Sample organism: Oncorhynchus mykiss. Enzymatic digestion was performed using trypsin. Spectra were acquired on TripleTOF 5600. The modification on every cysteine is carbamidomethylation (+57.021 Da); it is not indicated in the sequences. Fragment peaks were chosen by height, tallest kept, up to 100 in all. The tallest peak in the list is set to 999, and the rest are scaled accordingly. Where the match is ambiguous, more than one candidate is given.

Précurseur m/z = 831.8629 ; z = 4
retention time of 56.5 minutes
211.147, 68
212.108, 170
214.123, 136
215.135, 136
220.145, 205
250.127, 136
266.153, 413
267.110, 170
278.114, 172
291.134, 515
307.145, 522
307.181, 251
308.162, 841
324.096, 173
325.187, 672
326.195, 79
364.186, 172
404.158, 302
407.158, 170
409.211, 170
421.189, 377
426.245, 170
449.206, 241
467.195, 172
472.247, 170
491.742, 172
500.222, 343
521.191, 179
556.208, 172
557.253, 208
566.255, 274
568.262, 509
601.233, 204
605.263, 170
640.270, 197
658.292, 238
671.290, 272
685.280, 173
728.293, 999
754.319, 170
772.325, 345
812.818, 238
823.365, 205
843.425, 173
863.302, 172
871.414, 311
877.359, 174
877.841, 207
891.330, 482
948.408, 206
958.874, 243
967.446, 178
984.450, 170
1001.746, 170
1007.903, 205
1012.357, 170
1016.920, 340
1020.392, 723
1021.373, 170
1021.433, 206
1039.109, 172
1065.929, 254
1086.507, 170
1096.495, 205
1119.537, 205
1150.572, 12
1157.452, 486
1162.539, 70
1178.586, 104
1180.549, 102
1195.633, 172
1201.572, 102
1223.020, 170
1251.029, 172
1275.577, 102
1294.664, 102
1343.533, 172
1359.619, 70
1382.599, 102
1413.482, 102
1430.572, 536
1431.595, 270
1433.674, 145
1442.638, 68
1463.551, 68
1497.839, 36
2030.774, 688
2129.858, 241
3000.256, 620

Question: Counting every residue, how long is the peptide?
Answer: Number of residues: 28.

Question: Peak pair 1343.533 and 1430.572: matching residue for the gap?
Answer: Spacing 87.039 -> serine (S), residue mass 87.032.

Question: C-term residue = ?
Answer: Lysine, written K.

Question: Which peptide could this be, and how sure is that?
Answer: NPITGFGHGTNVVNYEGHSWHEYCFNCK (very strong)

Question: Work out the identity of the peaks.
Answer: 267.110 internal-HE; 278.114 internal-NY; 307.145 y2; 307.181 b3-H2O; 308.162 b3-NH3; 325.187 b3; 404.158 y3-NH3; 407.158 internal-NYE; 409.211 b4-NH3; 421.189 y3; 491.742 b10²⁺; 568.262 y4; 728.293 y5; 812.818 y12²⁺; 877.359 y13²⁺; 958.874 y14²⁺; 1020.392 y7; 1157.452 y8; 1251.029 y20²⁺; 1294.664 b13; 1343.533 y9; 1430.572 y10; 2030.774 y15; 2129.858 y16; 3000.256 y25

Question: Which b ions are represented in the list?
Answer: b3, b10 and b13.